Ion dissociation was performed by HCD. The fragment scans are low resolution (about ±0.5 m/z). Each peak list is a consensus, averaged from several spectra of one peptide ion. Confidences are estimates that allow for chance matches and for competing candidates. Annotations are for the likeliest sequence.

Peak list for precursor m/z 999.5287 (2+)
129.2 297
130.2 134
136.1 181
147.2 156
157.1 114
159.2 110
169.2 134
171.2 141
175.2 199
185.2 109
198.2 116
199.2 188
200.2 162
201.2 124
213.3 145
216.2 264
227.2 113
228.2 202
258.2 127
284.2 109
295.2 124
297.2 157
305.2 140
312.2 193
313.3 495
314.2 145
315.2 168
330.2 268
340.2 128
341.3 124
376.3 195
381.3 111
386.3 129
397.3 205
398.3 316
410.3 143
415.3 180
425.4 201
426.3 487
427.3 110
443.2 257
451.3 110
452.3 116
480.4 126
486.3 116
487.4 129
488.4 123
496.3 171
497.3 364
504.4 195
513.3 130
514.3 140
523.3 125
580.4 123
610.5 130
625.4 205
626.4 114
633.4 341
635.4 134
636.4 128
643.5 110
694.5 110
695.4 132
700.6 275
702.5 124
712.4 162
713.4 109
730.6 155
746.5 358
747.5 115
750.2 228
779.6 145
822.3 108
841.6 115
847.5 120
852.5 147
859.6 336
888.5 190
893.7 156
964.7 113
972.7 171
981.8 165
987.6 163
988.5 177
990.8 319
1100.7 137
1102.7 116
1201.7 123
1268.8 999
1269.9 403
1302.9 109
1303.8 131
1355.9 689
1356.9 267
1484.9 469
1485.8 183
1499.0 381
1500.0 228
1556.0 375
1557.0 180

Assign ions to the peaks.
y1 at 147.2 | y3 at 305.2 | y4 at 376.3 | y5 at 504.4 | y6 at 633.4 | y7 at 746.5 | y8 at 859.6 | y9 at 972.7 | y10 at 1100.7 | y12 at 1268.8 | y13 at 1355.9 | y14 at 1484.9 | y15 at 1556.0 | b2 at 216.2 | b3 at 330.2 | b4 at 443.2 | b5 at 514.3 | b6 at 643.5 | y1-H2O at 129.2 | b2-H2O at 198.2 | b2-NH3 at 199.2 | b3-H2O at 312.2 | b3-NH3 at 313.3 | b4-H2O at 425.4 | b4-NH3 at 426.3 | b5-H2O at 496.3 | b5-NH3 at 497.3 | b6-H2O at 625.4 | b7-H2O at 712.4 | a4 at 415.3 | a5 or y5-H2O at 486.3 | p-H2O 2+ at 990.8 | b4-NH3 13C at 427.3 | y7 13C at 747.5 | y12 13C at 1269.9 | y13 13C at 1356.9 | y14 13C at 1485.8 | y15 13C at 1557.0

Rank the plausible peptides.
QSNLAESPAQLLLEQASAK (confidence 0.99)